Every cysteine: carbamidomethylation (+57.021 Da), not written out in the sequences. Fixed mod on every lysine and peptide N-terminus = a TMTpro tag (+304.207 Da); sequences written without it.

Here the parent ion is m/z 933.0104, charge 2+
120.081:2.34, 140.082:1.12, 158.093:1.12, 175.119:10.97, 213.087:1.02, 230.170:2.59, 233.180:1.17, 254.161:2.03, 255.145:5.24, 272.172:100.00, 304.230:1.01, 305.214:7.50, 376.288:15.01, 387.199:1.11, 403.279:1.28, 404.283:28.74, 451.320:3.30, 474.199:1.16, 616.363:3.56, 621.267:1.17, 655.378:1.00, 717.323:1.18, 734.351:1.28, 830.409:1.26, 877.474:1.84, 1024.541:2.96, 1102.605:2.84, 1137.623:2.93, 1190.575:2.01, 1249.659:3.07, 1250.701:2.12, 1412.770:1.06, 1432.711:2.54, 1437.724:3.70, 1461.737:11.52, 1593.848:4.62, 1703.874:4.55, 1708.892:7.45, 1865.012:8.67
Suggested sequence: VPDFNFLLLN[Deamidated]DPR
P(correct): 95%
Modifications: deamidation on N10
Formula: C81[13C]7H134N18[15N]2O24
Explained intensity: 85%
Cleavages seen: 9 of 12
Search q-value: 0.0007
From protein: Myozenin-2 (MYOZ2, A0A9F2R268)
Protein positions: 206-218
Species: Python bivittatus
Neutral mass: 1864.006 Da
Peak annotations: imm(F) = 120.081, y1-NH3 = 158.093, y1 = 175.119, int(PD) = 213.087, y2-H2O = 254.161, y2-NH3 = 255.145, y2 = 272.172, intact tag = 305.214, a1 = 376.288, y3 = 387.199, b1 = 404.283, int(PDFN) = 474.199, b3 = 616.363, int(PDFNF) = 621.267, int(PDFNFL) = 734.351, b5 = 877.474, b6 = 1024.541, b7 = 1137.623, y10 = 1249.659, b8 = 1250.701, y12 = 1461.737, b11 = 1593.848, precursor = 1865.012

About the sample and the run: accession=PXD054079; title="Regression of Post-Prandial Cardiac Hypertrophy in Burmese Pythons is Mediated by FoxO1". Sample organism: Python bivittatus. Sample details: material: heart ventricle tissue; mixed: pooled feeding timepoints (TMT multiplex). Digestion was done with trypsin. What were the spectra measured on? Q Exactive HF-X. The software merged each recognised isotope cluster into one peak at charge 1.